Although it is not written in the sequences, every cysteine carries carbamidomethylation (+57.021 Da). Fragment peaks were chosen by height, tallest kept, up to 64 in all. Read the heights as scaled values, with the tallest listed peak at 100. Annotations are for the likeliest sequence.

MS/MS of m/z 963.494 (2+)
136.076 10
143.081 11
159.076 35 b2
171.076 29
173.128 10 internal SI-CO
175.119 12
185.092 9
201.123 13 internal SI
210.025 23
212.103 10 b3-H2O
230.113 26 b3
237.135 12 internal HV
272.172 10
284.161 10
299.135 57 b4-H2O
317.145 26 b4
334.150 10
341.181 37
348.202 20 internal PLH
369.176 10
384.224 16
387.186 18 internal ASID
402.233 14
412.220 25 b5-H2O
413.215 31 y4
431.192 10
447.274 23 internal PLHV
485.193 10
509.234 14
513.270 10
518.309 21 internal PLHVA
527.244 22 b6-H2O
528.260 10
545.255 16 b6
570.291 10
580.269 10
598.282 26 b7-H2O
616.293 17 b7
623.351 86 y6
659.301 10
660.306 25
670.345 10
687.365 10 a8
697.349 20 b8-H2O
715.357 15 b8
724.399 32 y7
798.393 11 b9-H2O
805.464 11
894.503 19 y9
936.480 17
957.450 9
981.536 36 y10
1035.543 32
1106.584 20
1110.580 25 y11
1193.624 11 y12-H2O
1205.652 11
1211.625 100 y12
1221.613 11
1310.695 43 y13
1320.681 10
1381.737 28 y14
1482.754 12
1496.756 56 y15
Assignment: TGASIDAVTESGLTPLHVAS 0.99
Mods: none | Theoretical neutral mass: 1924.9742 Da | Explained intensity: 67% | Bond coverage: 13 of 19 | Taxon: Homo sapiens | Neutral mass: 1924.973 Da

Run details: Taxon: Homo sapiens. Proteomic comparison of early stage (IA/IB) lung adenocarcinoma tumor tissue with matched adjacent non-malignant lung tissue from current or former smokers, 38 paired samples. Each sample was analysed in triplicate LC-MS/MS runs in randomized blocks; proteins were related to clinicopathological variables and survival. Sample conditions: material: lung tissue; clinical group: adjacent non-malignant lung tissue; method: nanoLC-MS/MS, Q Exactive Plus, data-dependent, label-free. Fragmentation type: HCD.